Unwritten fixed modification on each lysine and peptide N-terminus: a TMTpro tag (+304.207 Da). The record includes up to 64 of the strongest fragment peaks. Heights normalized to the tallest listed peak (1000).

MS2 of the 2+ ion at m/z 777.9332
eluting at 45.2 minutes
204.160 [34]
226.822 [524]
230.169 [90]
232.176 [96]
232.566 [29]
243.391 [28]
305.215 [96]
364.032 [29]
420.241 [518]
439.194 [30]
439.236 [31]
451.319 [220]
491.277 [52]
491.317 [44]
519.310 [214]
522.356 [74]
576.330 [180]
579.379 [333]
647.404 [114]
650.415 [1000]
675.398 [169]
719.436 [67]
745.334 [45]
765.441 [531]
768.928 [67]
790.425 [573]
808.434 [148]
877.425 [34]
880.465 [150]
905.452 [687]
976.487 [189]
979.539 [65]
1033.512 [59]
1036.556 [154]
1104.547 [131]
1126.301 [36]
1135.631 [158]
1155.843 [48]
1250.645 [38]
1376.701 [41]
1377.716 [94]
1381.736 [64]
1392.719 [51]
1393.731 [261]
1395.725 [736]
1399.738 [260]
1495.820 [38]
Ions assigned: 451.319: y1 +K, 522.356: y2 +A, 579.379: y3 +G, 650.415: y4 +A, 765.441: y5 +N(deam), 880.465: y6 +D, 979.539: y7 +V, 1036.556: y8 +G, 1135.631: y9 +V, 420.241: b1 +D, 519.310: b2 +V, 576.330: b3 +G, 675.398: b4 +V, 790.425: b5 +D, 905.452: b6 +N(deam), 976.487: b7 +A, 1033.512: b8 +G, 1104.547: b9 +A, 491.317: a2, 647.404: a4, 768.928: prec-H2O²⁺, 305.215: cleaved tag
Best hit: DVGVDN(deam)AGAK
Match confidence: very strong, 99%
Modifications: deamidation on N6
Molecular formula: C54[13C]14H113N13[15N]4O23
Calculated mass: 1553.8546 Da
Explained intensity: 66%
Bond coverage: 9 of 9
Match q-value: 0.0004
Protein: Maltose/maltodextrin-binding periplasmic protein (malE, P0AEX9)
Position in protein: 206-215

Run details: The proteins underwent trypsin digestion. Note that the instrument was Orbitrap Fusion Lumos.